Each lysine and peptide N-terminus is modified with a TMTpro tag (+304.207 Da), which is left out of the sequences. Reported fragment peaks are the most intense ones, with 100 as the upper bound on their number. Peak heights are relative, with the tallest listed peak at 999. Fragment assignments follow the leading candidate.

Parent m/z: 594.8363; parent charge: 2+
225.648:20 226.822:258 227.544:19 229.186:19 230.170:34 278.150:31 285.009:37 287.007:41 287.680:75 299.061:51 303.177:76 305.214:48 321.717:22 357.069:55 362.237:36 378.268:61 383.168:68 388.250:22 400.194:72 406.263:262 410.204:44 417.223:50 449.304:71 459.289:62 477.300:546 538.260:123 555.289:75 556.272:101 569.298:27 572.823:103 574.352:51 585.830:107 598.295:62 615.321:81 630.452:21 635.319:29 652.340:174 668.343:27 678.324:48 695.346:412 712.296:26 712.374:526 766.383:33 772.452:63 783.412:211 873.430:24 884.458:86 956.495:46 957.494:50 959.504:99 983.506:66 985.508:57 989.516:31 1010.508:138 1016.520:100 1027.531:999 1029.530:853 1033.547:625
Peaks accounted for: 303.177 y2, 417.223 y3, 615.321 y5, 712.374 y6, 783.412 y7, 406.263 b1, 477.300 b2, 574.352 b3, 772.452 b5, 400.194 y3-NH3, 598.295 y5-NH3, 695.346 y6-NH3, 766.383 y7-NH3, 459.289 b2-H2O, 378.268 a1, 449.304 a2, 585.830 prec-H2O 2+, 410.204 internal PPTN, 538.260 internal PPTNQ, 305.214 whole tag
Possible sequences:
  TAPPTNQR: 0.99
Modifications: only the fixed ones
Monoisotopic mass: 1187.6583 Da
Error: -0.2 ppm
Intensity explained: 39%
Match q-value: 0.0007
Source protein: Uncharacterized protein (Bd2738, Q6MJN4)

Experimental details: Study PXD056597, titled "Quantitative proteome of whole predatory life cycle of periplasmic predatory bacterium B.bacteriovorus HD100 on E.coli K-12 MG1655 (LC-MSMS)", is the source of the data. organism=Bdellovibrio bacteriovorus HD100. Sample conditions: strain: HD100 and K-12 MG1655; material: cell pellet; genotype: wild type; medium: Ca/HEPES buffer. Peptides were generated by digestion with trypsin. Measured on Orbitrap Fusion Lumos.